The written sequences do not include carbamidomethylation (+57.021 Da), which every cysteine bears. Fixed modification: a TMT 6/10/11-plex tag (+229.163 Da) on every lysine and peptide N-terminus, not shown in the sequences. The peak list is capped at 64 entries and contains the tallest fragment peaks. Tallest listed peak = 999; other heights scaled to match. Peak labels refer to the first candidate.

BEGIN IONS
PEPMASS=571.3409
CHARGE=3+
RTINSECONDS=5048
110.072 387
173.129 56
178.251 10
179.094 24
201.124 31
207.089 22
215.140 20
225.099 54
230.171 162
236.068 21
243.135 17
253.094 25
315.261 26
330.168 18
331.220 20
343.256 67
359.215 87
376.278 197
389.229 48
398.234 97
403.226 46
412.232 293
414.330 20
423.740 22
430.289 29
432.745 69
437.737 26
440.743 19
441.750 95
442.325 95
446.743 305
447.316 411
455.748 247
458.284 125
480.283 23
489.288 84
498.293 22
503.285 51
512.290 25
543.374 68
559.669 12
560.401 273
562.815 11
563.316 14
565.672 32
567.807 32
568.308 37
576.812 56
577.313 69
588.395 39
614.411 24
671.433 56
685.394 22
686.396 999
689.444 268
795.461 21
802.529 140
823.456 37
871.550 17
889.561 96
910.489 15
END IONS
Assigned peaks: imm(H) at 110.07, internal-SL-CO at 173.13, internal-SL at 201.12, internal-HS-H2O at 207.09, internal-LE-CO at 215.14, internal-HS at 225.10, tag ion at 230.17, internal-LE at 243.14, internal-DH at 253.09, internal-SLE at 330.17, a1 at 331.22, b1 at 359.22, y1 at 376.28, b5-H2O²⁺ at 403.23, b5²⁺ at 412.23, a2 at 430.29, b6-H2O²⁺ at 446.74, y2 at 447.32, b6²⁺ at 455.75, b2 at 458.28, b7-H2O²⁺ at 503.29, b7²⁺ at 512.29, a3 at 543.37, y3 at 560.40, y8-NH3²⁺ at 562.82, y8-NH3²⁺ M+1 at 563.32, b8-H2O²⁺ at 567.81, b8-H2O²⁺ M+1 at 568.31, b8²⁺ at 576.81, b8²⁺ M+1 at 577.31, y4-H2O at 671.43, b4 at 686.40, y4 at 689.44, a5 at 795.46, y5 at 802.53, b5 at 823.46, y6-H2O at 871.55, y6 at 889.56, b6 at 910.49
Proposed sequence: EVLDHSLEIAK
Match probability: 99%
Chemical formula: C71[13C]8H132N16[15N]2O23 | Explained intensity: 84% | Backbone bonds with an ion: 9 of 10 | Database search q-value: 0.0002

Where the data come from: In terms of species, the sample is from Desulfitobacterium hafniense DCB-2. Sample details: strain: DCB-2; material: cells; extract: OFF-Gel peptide fraction; fraction: 02. Protein cleavage by trypsin. Mass spectrometer Orbitrap Fusion Lumos, fragmentation HCD.